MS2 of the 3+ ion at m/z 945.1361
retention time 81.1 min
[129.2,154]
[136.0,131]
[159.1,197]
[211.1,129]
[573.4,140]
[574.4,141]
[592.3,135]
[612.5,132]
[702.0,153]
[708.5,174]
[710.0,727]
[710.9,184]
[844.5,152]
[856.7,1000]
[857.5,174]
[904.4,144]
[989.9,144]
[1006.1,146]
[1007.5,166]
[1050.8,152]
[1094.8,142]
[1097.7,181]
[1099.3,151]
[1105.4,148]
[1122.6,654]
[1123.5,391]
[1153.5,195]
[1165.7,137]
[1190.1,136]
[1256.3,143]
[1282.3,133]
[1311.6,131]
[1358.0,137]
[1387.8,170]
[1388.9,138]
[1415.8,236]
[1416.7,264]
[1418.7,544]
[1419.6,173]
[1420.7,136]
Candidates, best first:
1. EAAPSRFSLYPPVPGQESSLQWAGMK (prob. 0.60)
Peak identities:
[129.2,154] = y1-H2O
[136.0,131] = imm Y
[159.1,197] = imm W
[211.1,129] = ?
[573.4,140] = ?
[574.4,141] = y5-H2O
[592.3,135] = y5
[612.5,132] = b6
[702.0,153] = ?
[708.5,174] = b13(2+)
[710.0,727] = y13(2+)
[710.9,184] = ?
[844.5,152] = ?
[856.7,1000] = y16(2+)
[857.5,174] = ?
[904.4,144] = ?
[989.9,144] = ?
[1006.1,146] = ?
[1007.5,166] = y9
[1050.8,152] = ?
[1094.8,142] = ?
[1097.7,181] = ?
[1099.3,151] = ?
[1105.4,148] = b10-NH3
[1122.6,654] = b10
[1123.5,391] = b10+i
[1153.5,195] = ?
[1165.7,137] = ?
[1190.1,136] = y21(2+)
[1256.3,143] = ?
[1282.3,133] = ?
[1311.6,131] = ?
[1358.0,137] = ?
[1387.8,170] = ?
[1388.9,138] = ?
[1415.8,236] = b13
[1416.7,264] = ?
[1418.7,544] = y13
[1419.6,173] = y13+i
[1420.7,136] = ?

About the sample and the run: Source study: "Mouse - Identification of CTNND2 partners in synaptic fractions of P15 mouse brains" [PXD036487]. The specimen is from Mus musculus. Sample details: strain: Swiss; material: brain synaptic membrane fraction; time: postnatal day 15. Peptides were generated by digestion with trypsin. Acquired on Orbitrap Fusion with HCD. Fragment masses are of low resolution, good to about 0.5 m/z.